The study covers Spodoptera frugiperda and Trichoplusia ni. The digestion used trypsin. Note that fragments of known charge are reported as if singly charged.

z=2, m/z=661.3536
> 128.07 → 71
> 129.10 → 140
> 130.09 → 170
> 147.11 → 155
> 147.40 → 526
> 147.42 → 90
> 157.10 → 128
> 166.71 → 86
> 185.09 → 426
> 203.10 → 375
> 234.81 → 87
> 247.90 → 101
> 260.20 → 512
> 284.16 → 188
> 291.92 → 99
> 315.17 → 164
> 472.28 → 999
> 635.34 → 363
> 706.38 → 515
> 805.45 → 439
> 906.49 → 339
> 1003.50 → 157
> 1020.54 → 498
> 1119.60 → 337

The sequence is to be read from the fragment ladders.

Neutral precursor mass: 1320.693 Da, from m/z 661.3536 at charge 2+.

y ladder, starting at 19.018 for water plus a proton, read from the C-terminus:
y1 147.11: +128.09 = K
y2 260.20: +113.09 = L/I
y4 472.28: +212.08 = maybe D + P; order not shown
y5 635.34: +163.06 = Y
y6 706.38: +71.04 = A
y7 805.45: +99.07 = V
y8 906.49: +101.04 = T
y9 1020.54: +114.05 = N
y10 1119.60: +99.06 = V
Going from the last y ion to the whole peptide (MH+): 202.10 = a gap consistent with T + T

Result: [gap 202.10]VNTVAY[gap 212.08]LK, incomplete where a mass is shown. L stands for leucine or isoleucine, which have the same mass.

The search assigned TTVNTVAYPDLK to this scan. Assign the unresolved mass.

TT accounts for the 202.10 gap (calc. 202.095).
PD accounts for the 212.08 gap (calc. 212.080).
Whole peptide: calculated 1320.693 Da, measured 1320.693.

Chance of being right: 99%
Annotation: 129.10 (y_1-H2O); 130.09 (y_1-NH3); 147.11 (y_1); 185.09 (b_2-H2O); 203.10 (b_2); 260.20 (y_2); 284.16 (b_3-H2O); 315.17 (int(TVN)); 472.28 (y_4); 635.34 (y_5); 706.38 (y_6); 805.45 (y_7); 906.49 (y_8); 1003.50 (y_9-NH3); 1020.54 (y_9); 1119.60 (y_10)